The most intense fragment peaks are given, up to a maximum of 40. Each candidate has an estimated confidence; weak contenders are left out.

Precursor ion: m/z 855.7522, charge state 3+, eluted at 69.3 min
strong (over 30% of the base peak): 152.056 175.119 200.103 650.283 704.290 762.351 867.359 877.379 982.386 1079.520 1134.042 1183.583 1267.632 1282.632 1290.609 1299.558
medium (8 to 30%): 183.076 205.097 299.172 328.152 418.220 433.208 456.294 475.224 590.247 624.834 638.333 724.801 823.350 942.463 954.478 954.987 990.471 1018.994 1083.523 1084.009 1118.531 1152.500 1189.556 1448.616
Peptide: AQVTEEGARHPVTAQLDSAGEWGR (confident, 99%)
PTMs: none
Chemical formula: C108H169N35O38
Explained intensity: 50%
Backbone bonds with an ion: 15 of 23
Species: Ruegeria pomeroyi
Neutral mass: 2564.235 Da
Residues the ladder does not order: A1-Q2, G7-R9, P11-V12, S18-E21, W22-G23
Peak labels: 175.119 y1, 418.220 y3, 762.351 y7, 877.379 y8, 990.471 y9, 1118.531 y10, 1189.556 y11, 1290.609 y12, 954.478 y18++, 1018.994 y19++, 1083.523 y20++, 1134.042 y21++, 1183.583 y22++, 200.103 b2, 299.172 b3, 942.463 b9, 1079.520 b10, 638.333 b12++, 183.076 b2-NH3, 954.987 y18++ iso1

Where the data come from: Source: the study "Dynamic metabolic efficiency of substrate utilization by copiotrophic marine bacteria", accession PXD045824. Species in the dataset: Alteromonas macleodii and Ruegeria pomeroyi DSS-3. The sample: strain: DSS-3; material: cells; medium: glucose + acetate. The enzyme used for digestion was trypsin. The data come from Orbitrap Fusion.